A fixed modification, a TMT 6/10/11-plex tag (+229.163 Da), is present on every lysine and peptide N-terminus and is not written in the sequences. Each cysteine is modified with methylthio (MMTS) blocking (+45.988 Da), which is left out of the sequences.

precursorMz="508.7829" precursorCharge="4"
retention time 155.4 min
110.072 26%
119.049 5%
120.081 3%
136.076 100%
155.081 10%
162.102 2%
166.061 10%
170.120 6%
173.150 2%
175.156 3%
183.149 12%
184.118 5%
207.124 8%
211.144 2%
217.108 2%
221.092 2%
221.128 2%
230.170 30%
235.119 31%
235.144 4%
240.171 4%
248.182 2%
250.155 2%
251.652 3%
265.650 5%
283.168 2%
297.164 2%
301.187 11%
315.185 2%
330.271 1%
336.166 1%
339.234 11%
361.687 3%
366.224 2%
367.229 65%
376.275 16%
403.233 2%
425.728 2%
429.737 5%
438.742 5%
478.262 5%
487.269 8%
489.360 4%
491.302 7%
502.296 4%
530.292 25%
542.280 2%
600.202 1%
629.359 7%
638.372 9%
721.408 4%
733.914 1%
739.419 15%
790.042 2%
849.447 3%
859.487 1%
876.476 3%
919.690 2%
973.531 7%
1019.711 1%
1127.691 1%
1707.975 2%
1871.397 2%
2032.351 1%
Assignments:
immonium H 110.072
immonium F 120.081
immonium Y 136.076
GP internal 155.081
PI-CO internal 183.149
b1++ 184.118
PH-CO internal 207.124
PI internal 211.144
YG internal 221.092
tag ion 230.170
PH internal 235.119
b2++ 265.650
b3++ 315.185
PHT internal 336.166
a1+ 339.234
b1+ 367.229
y1+ 376.275
y5-H2O++ 429.737
y5++ 438.742
y6-H2O++ 478.262
y6++ 487.269
y2+ 491.302
a2+ 502.296
b2+ 530.292
b3+ 629.359
y3+ 638.372
y4-H2O+ 721.408
y4+ 739.419
b5+ 849.447
y5+ 876.476
y6+ 973.531
Candidates:
- HYVYGPIPHTFDK | 99%
Molecular formula: C92[13C]8H144N20[15N]2O23
Error: +2.0 ppm
Cleavages seen: 10 of 12
Source protein: Cytochrome c oxidase subunit 4 isoform 1, mitochondrial (COX4I1, Q9TTT8)
Position in protein: 123-135
Taxon: Oryctolagus cuniculus
Observed mass: 2031.102 Da

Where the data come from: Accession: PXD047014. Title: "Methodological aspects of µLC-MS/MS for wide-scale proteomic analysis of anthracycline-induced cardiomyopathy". Species of origin: Oryctolagus cuniculus. The sample: strain: New Zealand White; material: left ventricular myocardium; tmt channels: daunorubicin-treated and saline control, 3 animals each. Enzyme: trypsin. Measured on Q Exactive (HCD).